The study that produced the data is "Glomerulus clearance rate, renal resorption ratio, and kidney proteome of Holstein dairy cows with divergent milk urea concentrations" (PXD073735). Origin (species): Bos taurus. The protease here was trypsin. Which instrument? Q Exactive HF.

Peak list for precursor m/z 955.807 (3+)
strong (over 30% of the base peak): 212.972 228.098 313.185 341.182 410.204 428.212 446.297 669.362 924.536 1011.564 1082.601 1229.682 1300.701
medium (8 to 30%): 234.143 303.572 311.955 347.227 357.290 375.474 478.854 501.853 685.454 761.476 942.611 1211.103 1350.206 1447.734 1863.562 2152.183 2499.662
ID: [Acetyl]-ANLSQLMENEVFM[Oxidation]AFASYTTIVLSK
P(correct): 70%
Not ruled out: [Acetyl]-ANLSQLM[Oxidation]ENEVFMAFASYTTIVLSK (confidence 25%)
Positional isomers that this scan does not fully resolve.
Protein: Microsomal glutathione S-transferase 1 (MGST1, Q64L89) | Neutral mass: 2864.399 Da
Matched peaks under the best match: 228.098 [b2], 234.143 [y2], 313.185 [a3], 341.182 [b3], 347.227 [y3], 410.204 [b4-H2O], 428.212 [b4], 446.297 [y4], 669.362 [b6], 761.476 [y7], 924.536 [y8], 1011.564 [y9], 1082.601 [y10], 1211.103 [y21-NH3^2], 1229.682 [y11], 1300.701 [y12], 1447.734 [y13]